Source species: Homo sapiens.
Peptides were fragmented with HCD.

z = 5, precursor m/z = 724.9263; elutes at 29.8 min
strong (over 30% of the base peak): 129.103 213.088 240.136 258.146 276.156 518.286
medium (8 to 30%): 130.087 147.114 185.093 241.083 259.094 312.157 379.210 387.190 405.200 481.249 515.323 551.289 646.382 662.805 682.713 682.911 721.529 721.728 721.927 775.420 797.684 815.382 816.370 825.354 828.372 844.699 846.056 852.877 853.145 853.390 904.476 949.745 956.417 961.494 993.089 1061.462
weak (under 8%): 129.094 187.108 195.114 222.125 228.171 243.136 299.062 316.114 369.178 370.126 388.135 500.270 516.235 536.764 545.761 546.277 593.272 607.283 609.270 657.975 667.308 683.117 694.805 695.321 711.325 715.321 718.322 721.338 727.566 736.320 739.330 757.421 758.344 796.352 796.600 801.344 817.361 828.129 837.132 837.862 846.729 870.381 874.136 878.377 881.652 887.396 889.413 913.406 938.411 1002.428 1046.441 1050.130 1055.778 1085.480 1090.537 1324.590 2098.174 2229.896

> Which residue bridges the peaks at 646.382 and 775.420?
Taking the difference yields 129.038, in agreement with glutamate (E), residue mass 129.043.

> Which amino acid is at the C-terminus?
K, that is, lysine.

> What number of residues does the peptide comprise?
The peptide is 30 residues long.

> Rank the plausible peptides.
PDVKEEEEEKEEEKDKGDEEEEGEEKLEEK (confidence 0.99)

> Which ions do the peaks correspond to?
129.103	y1-H2O
130.087	y1-NH3
147.114	y1
185.093	a2
213.088	b2
228.171	int VK
241.083	int EE-H2O
243.136	int LE
258.146	y2-H2O
259.094	int EE
276.156	y2
312.157	b3
316.114	int EEG
370.126	int EEE-H2O
379.210	y6-H2O^2+
387.190	y3-H2O
388.135	int EEE
405.200	y3
481.249	y8^2+
500.270	y4-H2O
516.235	int KEEE
518.286	y4
536.764	y9-H2O^2+
545.761	y9^2+
551.289	b5-H2O
593.272	y15^3+
607.283	b10^2+
646.382	y5
657.975	b16^3+
662.805	b11-H2O^2+
715.321	b18^3+
721.529	p-NH3^5+
721.728	p-NH3^5+ M+1
721.927	p-NH3^5+ M+2
736.320	b12^2+
739.330	y12^2+
757.421	y6-H2O
758.344	b19^3+
775.420	y6
801.344	b20^3+
825.354	y14^2+
846.056	y21^3+
887.396	b22^3+
889.413	y15^2+
904.476	y7
913.406	b15-H2O^2+
938.411	b8-H2O
956.417	b8
961.494	y8
1085.480	b9
1090.537	y9
1324.590	b11-H2O

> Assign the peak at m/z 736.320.
m/z 736.320 is labelled b12^2+, which refers to the first 12 residues (PDVKEEEEEKEE), charge 2+.

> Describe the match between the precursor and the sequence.
We calculate m/z 724.9254, so the error is +1.2 ppm.